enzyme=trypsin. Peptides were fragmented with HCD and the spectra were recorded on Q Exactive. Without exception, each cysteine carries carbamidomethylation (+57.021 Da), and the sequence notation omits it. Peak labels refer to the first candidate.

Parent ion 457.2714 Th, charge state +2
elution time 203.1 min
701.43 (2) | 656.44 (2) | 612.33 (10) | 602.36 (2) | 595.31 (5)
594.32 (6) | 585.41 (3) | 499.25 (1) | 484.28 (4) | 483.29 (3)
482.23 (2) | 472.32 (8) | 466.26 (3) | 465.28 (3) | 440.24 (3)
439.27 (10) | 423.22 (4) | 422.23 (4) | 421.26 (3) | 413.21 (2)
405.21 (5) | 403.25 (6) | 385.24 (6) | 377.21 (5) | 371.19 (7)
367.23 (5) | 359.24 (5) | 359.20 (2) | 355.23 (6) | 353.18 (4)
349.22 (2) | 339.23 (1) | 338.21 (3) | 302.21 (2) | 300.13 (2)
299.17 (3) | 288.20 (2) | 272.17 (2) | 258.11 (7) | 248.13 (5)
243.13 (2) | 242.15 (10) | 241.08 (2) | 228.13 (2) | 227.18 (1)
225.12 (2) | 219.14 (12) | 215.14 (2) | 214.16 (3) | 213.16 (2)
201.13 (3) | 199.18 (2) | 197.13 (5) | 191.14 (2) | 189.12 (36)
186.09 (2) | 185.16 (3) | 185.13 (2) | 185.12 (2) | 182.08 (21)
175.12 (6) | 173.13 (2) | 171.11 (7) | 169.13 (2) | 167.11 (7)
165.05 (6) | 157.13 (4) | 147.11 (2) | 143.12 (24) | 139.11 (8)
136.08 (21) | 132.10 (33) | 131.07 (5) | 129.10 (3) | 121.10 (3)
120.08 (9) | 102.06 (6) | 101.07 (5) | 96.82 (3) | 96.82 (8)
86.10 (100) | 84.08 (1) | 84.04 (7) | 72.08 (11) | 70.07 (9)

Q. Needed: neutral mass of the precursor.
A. Neutral mass: 912.528 Da; formula: (m/z − 1.00728) × 2.

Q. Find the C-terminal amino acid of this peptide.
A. Leucine or isoleucine, written L/I.

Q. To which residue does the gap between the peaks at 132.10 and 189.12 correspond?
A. The distance between the peaks is 57.02, which fits the residue mass of glycine (G), 57.02.

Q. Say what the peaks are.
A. y1+ +L = 132.10, y2+ +G = 189.12, y3+ +L = 302.21, b2+ +QL = 242.15, b3+ +L = 355.23, b4+ +Q = 483.29, b5+ +E = 612.33, y2-H2O+ = 171.11, b2-NH3+ = 225.12, b3-NH3+ = 338.21, b4-H2O+ = 465.28, b4-NH3+ = 466.26, b5-H2O+ = 594.32, b5-NH3+ = 595.31, a1+ = 101.07, a2+ = 214.16, int(LL-CO) = 199.18, int(EL-CO) = 215.14, int(LL) = 227.18, int(EL) = 243.13, int(QE) = 258.11, int(LQE-H2O) = 353.18, int(LQE) = 371.19, int(LLQE) = 484.28, imm E-H2O = 84.04, imm L/I = 86.10, imm E = 102.06

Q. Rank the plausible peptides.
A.
1) QLLQELGL: 99%

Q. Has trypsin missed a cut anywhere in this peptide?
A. The peptide contains none.

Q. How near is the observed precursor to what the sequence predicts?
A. By calculation the m/z is 457.2713, which means an error of +0.2 ppm.

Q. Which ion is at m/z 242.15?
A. m/z 242.15: b2+, the first 2 residues (QL), charge 1+.

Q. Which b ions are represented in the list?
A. b2, b3, b4 and b5.